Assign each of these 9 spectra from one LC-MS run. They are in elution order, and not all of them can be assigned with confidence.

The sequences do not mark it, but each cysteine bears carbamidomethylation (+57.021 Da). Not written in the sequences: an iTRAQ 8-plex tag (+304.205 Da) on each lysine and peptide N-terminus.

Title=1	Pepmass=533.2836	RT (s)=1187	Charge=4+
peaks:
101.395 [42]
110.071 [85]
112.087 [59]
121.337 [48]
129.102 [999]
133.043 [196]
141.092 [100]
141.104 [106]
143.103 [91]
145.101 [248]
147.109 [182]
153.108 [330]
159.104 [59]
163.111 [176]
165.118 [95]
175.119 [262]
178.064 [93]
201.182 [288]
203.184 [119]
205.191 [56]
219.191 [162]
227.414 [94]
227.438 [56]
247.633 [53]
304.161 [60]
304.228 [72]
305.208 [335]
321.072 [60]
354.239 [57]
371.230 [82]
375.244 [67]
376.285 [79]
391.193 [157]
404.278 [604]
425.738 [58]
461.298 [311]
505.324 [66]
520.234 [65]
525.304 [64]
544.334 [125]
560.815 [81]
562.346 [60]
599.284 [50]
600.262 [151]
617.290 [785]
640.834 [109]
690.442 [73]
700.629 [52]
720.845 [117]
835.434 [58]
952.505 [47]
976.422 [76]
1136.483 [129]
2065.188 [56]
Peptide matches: unassigned

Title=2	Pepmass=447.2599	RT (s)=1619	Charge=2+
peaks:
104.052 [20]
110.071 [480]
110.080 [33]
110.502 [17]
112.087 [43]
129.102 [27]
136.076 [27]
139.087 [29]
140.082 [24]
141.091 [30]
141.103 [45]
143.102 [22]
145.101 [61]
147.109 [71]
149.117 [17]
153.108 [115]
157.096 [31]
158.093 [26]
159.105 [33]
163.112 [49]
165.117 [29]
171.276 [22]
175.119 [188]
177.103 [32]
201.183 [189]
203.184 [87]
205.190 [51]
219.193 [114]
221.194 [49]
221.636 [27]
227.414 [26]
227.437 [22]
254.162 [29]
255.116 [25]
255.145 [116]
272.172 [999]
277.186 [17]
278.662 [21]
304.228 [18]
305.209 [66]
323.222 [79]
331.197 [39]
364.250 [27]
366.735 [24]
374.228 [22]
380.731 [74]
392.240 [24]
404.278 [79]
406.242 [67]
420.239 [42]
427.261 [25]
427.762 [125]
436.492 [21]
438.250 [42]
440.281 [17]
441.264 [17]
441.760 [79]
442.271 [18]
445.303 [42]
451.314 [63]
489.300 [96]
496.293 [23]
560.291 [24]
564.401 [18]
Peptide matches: no peptide assigned

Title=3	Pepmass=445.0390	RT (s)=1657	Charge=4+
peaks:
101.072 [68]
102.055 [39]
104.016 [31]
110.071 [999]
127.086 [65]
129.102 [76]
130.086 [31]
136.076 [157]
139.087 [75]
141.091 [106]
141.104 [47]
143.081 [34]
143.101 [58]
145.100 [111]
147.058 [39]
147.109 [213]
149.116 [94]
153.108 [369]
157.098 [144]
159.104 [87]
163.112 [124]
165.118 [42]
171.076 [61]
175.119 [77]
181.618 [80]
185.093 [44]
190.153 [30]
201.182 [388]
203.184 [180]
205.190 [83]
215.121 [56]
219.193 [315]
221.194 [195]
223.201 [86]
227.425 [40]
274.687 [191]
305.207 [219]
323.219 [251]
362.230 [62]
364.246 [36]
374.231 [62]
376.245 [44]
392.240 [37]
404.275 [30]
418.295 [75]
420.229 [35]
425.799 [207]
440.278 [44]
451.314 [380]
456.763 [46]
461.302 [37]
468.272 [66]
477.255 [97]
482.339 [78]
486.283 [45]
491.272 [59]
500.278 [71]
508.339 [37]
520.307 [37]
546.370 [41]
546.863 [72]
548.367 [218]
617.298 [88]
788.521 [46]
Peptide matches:
1. LKLEHPK (confidence 85%)
Matched peaks:
mz,ion
102.055,imm(E)
110.071,imm(H)
274.687,y2²⁺
418.295,b1
425.799,b2²⁺
451.314,y1
482.339,b3²⁺
546.863,b4²⁺
548.367,y2

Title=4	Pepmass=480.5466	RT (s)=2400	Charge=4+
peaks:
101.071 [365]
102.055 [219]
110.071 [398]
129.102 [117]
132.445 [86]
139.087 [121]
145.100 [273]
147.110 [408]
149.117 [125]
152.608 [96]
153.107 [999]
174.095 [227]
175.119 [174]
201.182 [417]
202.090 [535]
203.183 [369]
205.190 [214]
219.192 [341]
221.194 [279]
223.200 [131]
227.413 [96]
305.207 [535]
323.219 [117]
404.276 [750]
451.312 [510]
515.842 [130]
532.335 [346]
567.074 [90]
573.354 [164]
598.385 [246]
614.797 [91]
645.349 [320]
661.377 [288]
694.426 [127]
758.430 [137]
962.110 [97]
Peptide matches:
1. VQELDKFK (confidence 99%)
Matched peaks:
mz,ion
101.071,imm(Q)
102.055,imm(E)
404.276,b1
451.312,y1
515.842,y3²⁺
532.335,b2
573.354,y4²⁺
598.385,y2
661.377,b3
694.426,y6²⁺

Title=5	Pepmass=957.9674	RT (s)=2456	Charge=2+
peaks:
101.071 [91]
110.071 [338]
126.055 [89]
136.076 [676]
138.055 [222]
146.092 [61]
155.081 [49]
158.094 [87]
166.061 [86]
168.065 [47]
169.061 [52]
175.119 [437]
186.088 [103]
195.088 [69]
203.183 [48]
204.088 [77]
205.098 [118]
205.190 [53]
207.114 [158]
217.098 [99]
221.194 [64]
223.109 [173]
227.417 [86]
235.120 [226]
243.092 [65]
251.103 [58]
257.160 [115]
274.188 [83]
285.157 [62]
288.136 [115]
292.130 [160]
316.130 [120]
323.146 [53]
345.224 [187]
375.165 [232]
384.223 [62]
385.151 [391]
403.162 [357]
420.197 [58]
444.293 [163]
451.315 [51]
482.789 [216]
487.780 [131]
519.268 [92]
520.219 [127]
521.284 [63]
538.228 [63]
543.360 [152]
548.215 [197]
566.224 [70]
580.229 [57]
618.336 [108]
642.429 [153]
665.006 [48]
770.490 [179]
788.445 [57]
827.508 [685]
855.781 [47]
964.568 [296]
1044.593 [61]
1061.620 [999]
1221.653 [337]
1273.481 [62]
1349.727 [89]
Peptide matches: unidentified

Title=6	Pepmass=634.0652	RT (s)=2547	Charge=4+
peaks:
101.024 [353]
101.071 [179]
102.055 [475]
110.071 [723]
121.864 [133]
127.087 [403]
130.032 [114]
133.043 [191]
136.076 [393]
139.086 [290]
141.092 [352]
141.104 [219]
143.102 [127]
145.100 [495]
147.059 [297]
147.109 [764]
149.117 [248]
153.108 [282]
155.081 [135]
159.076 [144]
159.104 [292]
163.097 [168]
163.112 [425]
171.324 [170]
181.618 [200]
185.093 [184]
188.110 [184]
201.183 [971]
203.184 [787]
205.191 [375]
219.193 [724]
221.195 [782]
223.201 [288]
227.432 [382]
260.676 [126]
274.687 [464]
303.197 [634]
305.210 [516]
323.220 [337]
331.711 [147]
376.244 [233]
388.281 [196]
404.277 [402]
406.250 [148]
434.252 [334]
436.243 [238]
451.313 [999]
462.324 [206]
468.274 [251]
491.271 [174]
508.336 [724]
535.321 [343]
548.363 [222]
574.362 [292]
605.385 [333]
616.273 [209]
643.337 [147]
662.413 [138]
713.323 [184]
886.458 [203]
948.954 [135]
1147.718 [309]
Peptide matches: not identified

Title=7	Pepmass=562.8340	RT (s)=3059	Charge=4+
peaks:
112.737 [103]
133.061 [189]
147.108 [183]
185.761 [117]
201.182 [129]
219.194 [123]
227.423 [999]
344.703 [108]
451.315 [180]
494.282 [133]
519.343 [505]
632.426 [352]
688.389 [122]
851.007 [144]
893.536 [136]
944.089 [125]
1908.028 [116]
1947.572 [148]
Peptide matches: no confident match

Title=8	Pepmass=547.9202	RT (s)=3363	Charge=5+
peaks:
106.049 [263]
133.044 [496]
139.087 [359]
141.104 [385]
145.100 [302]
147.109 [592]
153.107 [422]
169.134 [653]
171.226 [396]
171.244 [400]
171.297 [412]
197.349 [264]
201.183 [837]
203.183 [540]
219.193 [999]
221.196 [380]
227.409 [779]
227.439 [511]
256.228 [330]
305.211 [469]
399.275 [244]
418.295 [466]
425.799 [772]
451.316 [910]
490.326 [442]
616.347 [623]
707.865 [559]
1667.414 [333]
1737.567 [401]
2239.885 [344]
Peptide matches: no confident match

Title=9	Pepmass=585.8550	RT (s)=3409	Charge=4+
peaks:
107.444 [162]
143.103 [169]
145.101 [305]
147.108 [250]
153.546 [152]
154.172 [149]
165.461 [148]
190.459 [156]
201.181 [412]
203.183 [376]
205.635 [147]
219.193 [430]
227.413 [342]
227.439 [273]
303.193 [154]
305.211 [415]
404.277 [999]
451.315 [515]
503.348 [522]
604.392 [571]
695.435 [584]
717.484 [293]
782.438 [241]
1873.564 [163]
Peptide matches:
1. VVTLFSDFKPFK (confidence 90%)
Matched peaks:
mz,ion
305.211,intact tag
404.277,b1
451.315,y1
503.348,b2
604.392,b3
695.435,y3
717.484,b4

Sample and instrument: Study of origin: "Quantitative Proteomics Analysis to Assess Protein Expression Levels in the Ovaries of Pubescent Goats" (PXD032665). Sample source (organism): Capra hircus. The study compares ovarian protein abundance between prepubertal and pubertal goats of an indigenous breed to find proteins linked to puberty onset. Left ovaries from three prepubertal and three pubertal goats were labelled with iTRAQ, pooled and analysed together by LC-MS/MS. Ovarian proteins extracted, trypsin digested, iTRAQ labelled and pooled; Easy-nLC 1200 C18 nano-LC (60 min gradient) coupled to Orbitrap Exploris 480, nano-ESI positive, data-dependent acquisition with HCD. The sample: strain: Anhui white goat; material: ovary; itraq mix: prepubertal and pubertal ovaries. Proteolysis was carried out with trypsin.